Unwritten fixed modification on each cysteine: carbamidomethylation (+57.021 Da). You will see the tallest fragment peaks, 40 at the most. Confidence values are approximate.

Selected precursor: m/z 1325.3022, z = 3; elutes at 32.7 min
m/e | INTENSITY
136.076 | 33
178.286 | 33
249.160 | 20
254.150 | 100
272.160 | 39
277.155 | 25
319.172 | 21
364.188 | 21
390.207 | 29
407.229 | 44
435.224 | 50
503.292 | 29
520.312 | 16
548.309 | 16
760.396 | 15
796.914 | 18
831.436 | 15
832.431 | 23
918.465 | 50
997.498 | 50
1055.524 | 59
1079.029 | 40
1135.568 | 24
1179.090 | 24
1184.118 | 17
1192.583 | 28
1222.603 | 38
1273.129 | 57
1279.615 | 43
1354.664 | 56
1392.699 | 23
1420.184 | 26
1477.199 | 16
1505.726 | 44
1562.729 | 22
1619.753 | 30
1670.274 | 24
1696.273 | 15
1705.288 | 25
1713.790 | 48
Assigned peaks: 319.172 is y3 +GSR | 390.207 is y4 +A | 503.292 is y5 +L | 760.396 is y7 +QE | 831.436 is y8 +A | 918.465 is y9 +S | 1055.524 is y10 +H | 1192.583 is y11 +H | 1279.615 is y12 +S | 1392.699 is y13 +L | 796.914 is y15^2 +SL | 832.431 is y16^2 +A | 997.498 is y19^2 +GCL | 1079.029 is y20^2 +Y | 1135.568 is y21^2 +L | 1179.090 is y22^2 +S | 1222.603 is y23^2 +S | 1273.129 is y24^2 +T | 1354.664 is y25^2 +Y | 1420.184 is y26^2 +M | 1477.199 is y27^2 +N | 1505.726 is y28^2 +G | 1562.729 is y29^2 +N | 1619.753 is y30^2 +N | 1670.274 is y31^2 +T | 1713.790 is y32^2 +S | 272.160 is b3 +ASL | 435.224 is b4 +Y | 548.309 is b5 +L | 1705.288 is y32-NH3^2 | 254.150 is b3-H2O | 407.229 is a4 | 520.312 is a5 | 249.160 is internal LY-CO | 277.155 is internal LY | 364.188 is internal SLY | 136.076 is Imm-Y
Proposed peptide: ASLYLSTNNGNMYTSSLYGCLASLLSHHSAQELAGSR
Probability: 99%
Runners-up: none close
Modifications: only the fixed ones
Precursor mass error: +2.8 ppm
Share of listed intensity explained: 95%
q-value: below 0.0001
Source protein: Hydroxymethylglutaryl-CoA synthase, mitochondrial (Hmgcs2, P54869)
Organism: Mus musculus
Observed mass: 3972.885 Da
Order not shown by the fragments: A1-L3, G19-L21, S23-L24, Q31-E32, G35-R37

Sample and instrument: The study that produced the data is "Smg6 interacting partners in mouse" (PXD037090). The sample analysed here came from Mus musculus. Sample conditions: material: chromatoid body from testis; genotype: Smg6 germ-cell conditional knockout (Ngn3-Cre); extract: DDX4 immunoprecipitation (chromatoid body isolation). Proteins were digested with trypsin. Instrument used: LTQ Orbitrap Elite. Fragmentation used: HCD.